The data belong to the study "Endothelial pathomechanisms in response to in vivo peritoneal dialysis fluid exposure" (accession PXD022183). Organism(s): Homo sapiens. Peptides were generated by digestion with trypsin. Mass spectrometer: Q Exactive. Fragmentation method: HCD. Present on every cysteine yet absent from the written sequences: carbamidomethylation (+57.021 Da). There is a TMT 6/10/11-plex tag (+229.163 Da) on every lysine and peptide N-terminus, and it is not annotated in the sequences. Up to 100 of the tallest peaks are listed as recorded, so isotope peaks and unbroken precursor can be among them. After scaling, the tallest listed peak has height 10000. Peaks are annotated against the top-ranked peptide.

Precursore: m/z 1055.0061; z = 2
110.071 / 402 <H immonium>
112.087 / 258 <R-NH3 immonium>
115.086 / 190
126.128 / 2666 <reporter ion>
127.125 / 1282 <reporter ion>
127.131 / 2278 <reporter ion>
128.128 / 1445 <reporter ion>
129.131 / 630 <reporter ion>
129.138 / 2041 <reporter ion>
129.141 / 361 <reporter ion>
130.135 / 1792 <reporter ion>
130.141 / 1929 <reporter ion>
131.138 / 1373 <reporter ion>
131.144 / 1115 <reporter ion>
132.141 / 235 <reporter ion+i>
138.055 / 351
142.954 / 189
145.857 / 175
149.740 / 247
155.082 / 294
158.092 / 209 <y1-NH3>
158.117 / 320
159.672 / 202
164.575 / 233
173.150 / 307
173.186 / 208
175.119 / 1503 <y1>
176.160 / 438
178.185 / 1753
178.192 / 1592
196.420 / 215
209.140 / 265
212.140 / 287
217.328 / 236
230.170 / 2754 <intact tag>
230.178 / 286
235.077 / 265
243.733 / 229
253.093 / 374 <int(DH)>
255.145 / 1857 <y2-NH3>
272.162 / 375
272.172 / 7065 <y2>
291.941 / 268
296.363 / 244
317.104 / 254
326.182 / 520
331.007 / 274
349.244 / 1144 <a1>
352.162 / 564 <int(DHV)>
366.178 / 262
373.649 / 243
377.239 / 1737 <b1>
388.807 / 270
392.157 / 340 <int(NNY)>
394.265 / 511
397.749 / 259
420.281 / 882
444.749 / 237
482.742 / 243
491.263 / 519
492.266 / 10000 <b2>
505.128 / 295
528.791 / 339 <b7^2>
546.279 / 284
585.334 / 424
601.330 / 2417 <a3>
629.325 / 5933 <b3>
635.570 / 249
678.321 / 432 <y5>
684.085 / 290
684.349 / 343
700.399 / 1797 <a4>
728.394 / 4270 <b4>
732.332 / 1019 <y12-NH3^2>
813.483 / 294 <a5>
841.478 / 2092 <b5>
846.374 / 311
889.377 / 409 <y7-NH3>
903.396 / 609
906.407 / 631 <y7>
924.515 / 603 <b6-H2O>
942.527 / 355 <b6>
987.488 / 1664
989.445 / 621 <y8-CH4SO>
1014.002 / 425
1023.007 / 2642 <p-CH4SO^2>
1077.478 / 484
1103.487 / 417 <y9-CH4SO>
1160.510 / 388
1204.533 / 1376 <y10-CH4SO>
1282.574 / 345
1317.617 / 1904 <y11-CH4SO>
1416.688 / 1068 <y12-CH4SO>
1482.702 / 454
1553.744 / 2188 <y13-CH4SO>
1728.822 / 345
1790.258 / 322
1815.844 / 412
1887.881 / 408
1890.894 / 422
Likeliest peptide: FDHVITNM(ox)NNNYEPR (secure)
Calculated monoisotopic mass: 2107.9948 Da; Intensity explained: 77%; Protein: Complement C1q subcomponent subunit B (C1QB, P02746); Species: Homo sapiens; Order not fixed by the main ion series: N11-E13